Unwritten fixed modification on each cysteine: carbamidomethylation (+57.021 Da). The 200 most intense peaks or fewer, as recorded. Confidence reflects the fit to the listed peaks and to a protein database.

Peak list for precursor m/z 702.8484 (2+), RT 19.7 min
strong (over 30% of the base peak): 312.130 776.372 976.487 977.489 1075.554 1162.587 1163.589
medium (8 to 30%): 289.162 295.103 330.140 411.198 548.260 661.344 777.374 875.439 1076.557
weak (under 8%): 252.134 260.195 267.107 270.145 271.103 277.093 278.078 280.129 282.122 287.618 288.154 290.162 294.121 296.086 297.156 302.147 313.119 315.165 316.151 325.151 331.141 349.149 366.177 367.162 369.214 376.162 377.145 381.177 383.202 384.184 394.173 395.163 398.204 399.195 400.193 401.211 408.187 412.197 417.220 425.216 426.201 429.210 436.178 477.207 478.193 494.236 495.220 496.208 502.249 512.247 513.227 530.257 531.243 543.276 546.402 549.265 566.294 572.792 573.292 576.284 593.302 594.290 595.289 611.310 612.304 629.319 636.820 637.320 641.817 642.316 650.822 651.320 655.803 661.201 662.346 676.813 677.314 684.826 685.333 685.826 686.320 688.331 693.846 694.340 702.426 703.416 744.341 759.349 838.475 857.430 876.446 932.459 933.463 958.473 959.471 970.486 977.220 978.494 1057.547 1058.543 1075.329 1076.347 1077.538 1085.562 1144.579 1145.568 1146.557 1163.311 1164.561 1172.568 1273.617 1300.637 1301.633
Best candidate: NQSVTVDIMQGGR
Reliability: 99%
Also possible: n/a
Theoretical neutral mass: 1403.6827 Da
Explained intensity: 83%
Backbone bonds with an ion: 9 of 12
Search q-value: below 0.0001
Source protein: diguanylate cyclase (HNV28_36875, A0A7Y4IR32)
Location: 701-713
Protein's organism: Myxococcus xanthus
Measured neutral mass: 1403.682 Da
Residues whose order the peaks leave open: N1-Q2, G11-R13
Matched peaks:
- 289.162: y3
- 417.220: y4
- 548.260: y5
- 661.344: y6
- 776.372: y7
- 875.439: y8
- 976.487: y9
- 1075.554: y10
- 1162.587: y11
- 330.140: b3
- 429.210: b4
- 530.257: b5
- 629.319: b6
- 857.430: b8
- 400.193: y4-NH3
- 759.349: y7-NH3
- 958.473: y9-H2O
- 1057.547: y10-H2O
- 1144.579: y11-H2O
- 1145.568: y11-NH3
- 572.792: y11-H2O++
- 1273.617: y12-NH3
- 636.820: y12-H2O++
- 312.130: b3-H2O
- 411.198: b4-H2O
- 512.247: b5-H2O
- 513.227: b5-NH3
- 611.310: b6-H2O
- 612.304: b6-NH3
- 302.147: a3
- 401.211: a4
- 693.846: prec-H2O++
- 270.145: int(SVT-H2O)
- 288.154: int(SVT)
- 297.156: int(QSV-H2O)
- 315.165: int(QSV)
- 316.151: int(TVD)
- 331.141: b3 13C
- 549.265: y5 13C
- 573.292: y11-H2O++ 13C
- 637.320: y12-H2O++ 13C
- 662.346: y6 13C
- 777.374: y7 13C
- 876.446: y8 13C
- 959.471: y9-H2O 13C
- 977.489: y9 13C
- 978.494: y9 13C2
- 1058.543: y10-H2O 13C
- 1076.557: y10 13C
- 1163.589: y11 13C

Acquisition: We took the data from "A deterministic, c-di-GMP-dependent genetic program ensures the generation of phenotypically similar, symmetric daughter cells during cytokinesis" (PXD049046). The sample analysed here came from Myxococcus xanthus. Experimental condition: material: cells; treatment: biotin 100 µM and cephalexin 35 µg/ml; time: 4 h; medium: 1% CTT liquid medium; extract: streptavidin enrichment of biotinylated proteins, on-bead tryptic digest. Proteins were cut into peptides with trypsin. Fragmentation: HCD; instrument: Orbitrap Exploris 480.